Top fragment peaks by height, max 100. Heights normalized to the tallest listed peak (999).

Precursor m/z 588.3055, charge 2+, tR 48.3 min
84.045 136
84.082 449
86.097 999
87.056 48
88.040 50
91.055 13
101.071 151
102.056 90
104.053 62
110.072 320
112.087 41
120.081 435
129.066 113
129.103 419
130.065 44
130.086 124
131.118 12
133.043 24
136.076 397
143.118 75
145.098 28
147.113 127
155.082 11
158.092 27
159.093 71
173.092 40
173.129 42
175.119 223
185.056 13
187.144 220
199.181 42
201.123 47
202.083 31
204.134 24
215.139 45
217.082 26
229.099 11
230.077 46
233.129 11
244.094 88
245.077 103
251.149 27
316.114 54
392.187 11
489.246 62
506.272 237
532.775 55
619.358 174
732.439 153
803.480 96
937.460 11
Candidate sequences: {"GADEAILPYAR": 0.99}
Molecular formula: C52H82N14O17
Calculated mass: 1174.5982 Da
Error: -1.5 ppm
Share of listed intensity explained: 52%
Backbone bonds with an ion: 7 of 10
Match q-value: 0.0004
Peak labels: 175.119: y1 | 506.272: y4 | 619.358: y5 | 732.439: y6 | 803.480: y7 | 129.066: b2 | 244.094: b3 | 158.092: y1-NH3 | 489.246: y4-NH3 | 101.071: a2 | 217.082: int DE-CO | 245.077: int DE | 316.114: int ADE | 84.045: immonium E-H2O | 86.097: immonium L/I | 88.040: immonium D | 102.056: immonium E | 112.087: immonium R-NH3 | 136.076: immonium Y

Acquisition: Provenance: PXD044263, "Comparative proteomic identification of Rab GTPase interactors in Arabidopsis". The material is from Arabidopsis thaliana. Experimental condition: strain: Col-0; material: roots; treatment: naphthyl acetic acid; dose: 5 µM; time: 3 days after treatment (17 days growth); medium: 0.3x Murashige and Skoog, 1% sucrose, liquid; extract: anti-GFP co-immunoprecipitation of crosslinked microsomes. The digest was prepared with trypsin. The instrument used was Q Exactive.